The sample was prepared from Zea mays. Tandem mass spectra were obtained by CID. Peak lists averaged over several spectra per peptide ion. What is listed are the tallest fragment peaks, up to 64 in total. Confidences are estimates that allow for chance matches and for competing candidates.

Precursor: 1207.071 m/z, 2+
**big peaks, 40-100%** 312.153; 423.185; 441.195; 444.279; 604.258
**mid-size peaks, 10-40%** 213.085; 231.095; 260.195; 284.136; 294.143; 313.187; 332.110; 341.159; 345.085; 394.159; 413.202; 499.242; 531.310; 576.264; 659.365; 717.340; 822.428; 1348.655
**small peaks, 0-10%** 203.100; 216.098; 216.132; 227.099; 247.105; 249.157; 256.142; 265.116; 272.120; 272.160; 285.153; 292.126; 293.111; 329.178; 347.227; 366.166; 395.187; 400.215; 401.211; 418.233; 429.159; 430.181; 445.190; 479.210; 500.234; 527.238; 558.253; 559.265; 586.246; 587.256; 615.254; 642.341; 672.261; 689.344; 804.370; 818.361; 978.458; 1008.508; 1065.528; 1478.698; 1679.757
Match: QVTEYISDEPWGWYQSPSKL (99%)
Theoretical neutral mass: 2412.1274 Da
Intensity explained: 73%
Bonds covered: 12 of 19
Source protein: Aminoaldehyde dehydrogenase 1a (AMADH1A, C0P9J6)
Organism: Zea mays
Stretches of unproven order: Q1-T3, Y5-I6, S7-E9, P10-W11, K19-L20
Fragment assignments:
m/z 203.100: int TE-28
m/z 213.085: int TE-18
m/z 216.098: int QS
m/z 216.132: int SK
m/z 227.099: int EP
m/z 231.095: int TE
m/z 256.142: int PW-28
m/z 260.195: y2
m/z 265.116: int EY-28
m/z 272.120: int SPS
m/z 284.136: int PW
m/z 292.126: int YQ
m/z 293.111: int EY
m/z 312.153: b3-17
m/z 313.187: int PSK
m/z 329.178: b3
m/z 332.110: int SDE
m/z 341.159: int PWG
m/z 347.227: y3
m/z 394.159: int TEY
m/z 400.215: int SPSK
m/z 429.159: int SDEP
m/z 430.181: int WGW
m/z 441.195: b4-17
m/z 444.279: y4
m/z 445.190: int ISDE
m/z 479.210: int YISD
m/z 527.238: int PWGW
m/z 531.310: y5
m/z 604.258: b5-17
m/z 642.341: y6-17
m/z 659.365: y6
m/z 717.340: b6-17
m/z 804.370: b7-17
m/z 818.361: int PWGWYQ
m/z 822.428: y7
m/z 978.458: y16^2+
m/z 1008.508: y8
m/z 1065.528: y9
m/z 1348.655: y11
m/z 1679.757: y14